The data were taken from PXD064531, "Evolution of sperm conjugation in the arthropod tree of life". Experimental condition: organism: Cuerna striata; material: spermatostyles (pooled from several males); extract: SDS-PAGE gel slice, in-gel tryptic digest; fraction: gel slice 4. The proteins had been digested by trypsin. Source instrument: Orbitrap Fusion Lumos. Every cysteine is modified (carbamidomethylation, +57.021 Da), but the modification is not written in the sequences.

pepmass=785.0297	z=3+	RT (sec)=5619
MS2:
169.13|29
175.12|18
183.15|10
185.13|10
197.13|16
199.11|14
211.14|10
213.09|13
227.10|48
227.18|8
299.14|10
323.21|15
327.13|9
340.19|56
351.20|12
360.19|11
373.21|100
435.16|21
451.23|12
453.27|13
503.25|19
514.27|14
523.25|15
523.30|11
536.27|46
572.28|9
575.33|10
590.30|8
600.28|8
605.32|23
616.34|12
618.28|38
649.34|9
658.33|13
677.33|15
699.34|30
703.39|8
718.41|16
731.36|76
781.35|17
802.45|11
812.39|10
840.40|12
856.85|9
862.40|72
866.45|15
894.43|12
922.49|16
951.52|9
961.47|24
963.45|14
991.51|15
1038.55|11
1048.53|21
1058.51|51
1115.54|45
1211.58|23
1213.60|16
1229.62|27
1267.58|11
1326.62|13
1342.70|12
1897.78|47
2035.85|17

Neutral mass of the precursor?
2352.067 Da, i.e. (m/z − 1.00728) × 3.

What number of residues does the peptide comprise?
19 residues in total.

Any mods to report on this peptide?
No modifications to list.

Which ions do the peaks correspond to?
y3+ +PEK 373.21, y4+ +Y 536.27, y5+ +Y 699.34, y6+ +Y 862.40, y7+ +V 961.47, y8+ +P 1058.51, y9+ +G 1115.54, b2+ +LP 211.14, b3+ +E 340.19, b4+ +L 453.27, b5+ +Y 616.34, b6+ +D 731.36, b7+ +Y 894.43, a2+ 183.15, internal-PV-CO 169.13, internal-PV 197.13, internal-PE-CO 199.11, internal-PE 227.10, internal-YY-CO 299.14, internal-YY 327.13, internal-PGPV 351.20, internal-PVY 360.19, internal-PELY 503.25, internal-PGPVY 514.27, internal-PVYY 523.25, internal-PELYD 618.28, internal-PGPVYY 677.33

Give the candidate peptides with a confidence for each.
LPELYDYCSPGPVYYYPEK
How sure: secure

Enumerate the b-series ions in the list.
b2, b3, b4, b5, b6 and b7.

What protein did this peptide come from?
Outer dense fiber protein 3 (g.8452, A0A1B6FKW1, Cuerna arida), residues 73 to 91.